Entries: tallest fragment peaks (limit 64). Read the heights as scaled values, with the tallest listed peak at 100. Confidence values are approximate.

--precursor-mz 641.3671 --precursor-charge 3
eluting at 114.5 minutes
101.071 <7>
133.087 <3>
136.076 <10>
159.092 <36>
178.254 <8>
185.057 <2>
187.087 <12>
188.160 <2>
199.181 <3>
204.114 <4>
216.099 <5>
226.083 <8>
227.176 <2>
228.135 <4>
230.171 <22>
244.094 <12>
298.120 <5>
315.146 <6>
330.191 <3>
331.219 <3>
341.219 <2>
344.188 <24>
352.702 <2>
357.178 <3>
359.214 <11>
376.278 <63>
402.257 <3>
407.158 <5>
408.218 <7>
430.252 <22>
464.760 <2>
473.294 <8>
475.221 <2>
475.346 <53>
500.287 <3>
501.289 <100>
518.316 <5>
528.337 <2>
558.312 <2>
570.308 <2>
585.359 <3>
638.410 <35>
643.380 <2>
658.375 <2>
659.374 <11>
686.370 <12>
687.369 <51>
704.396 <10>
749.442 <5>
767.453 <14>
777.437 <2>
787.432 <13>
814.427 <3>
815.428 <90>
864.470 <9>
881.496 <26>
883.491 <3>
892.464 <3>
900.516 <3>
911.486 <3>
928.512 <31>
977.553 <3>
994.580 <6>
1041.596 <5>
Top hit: [TMT6plex]-EAAWQLLNEYVK[TMT6plex]
Estimated confidence: confident, 99%
Mods: a TMT 6/10/11-plex tag on the N-terminus and a TMT 6/10/11-plex tag on K12
Formula: C84[13C]8H142N18[15N]2O24
Precursor error: +4.1 ppm
Intensity explained: 84%
Backbone bonds with an ion: 11 of 11
Protein match: Metal dependent phosphohydrolase (Dhaf_4580, B8FWT3)
Protein's organism: Desulfitobacterium hafniense
Residues whose order the peaks leave open: none
Identified fragments:
101.071: imm(Q)
136.076: imm(Y)
159.092: imm(W)
199.181: internal-LL-CO
216.099: internal-NE-CO
226.083: internal-NE-H2O
227.176: internal-LL
228.135: internal-LN
230.171: intact tag
244.094: internal-NE
315.146: internal-WQ
331.219: a1
341.219: internal-LLN
357.178: internal-LNE
359.214: b1
376.278: y1
402.257: a2
407.158: internal-NEY
430.252: b2
473.294: a3
475.346: y2
501.289: b3
638.410: y3
659.374: a4
687.369: b4
749.442: y4-H2O
767.453: y4
787.432: a5
815.428: b5
864.470: y5-NH3
881.496: y5
900.516: a6
911.486: b6-NH3
928.512: b6
977.553: y6-NH3
994.580: y6
1041.596: b7

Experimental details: The sample analysed here came from Desulfitobacterium hafniense DCB-2. Conditions of this sample: strain: DCB-2; material: cells; extract: OFF-Gel peptide fraction; fraction: 02. Digest: trypsin. How were the spectra acquired? On Orbitrap Fusion Lumos, using HCD.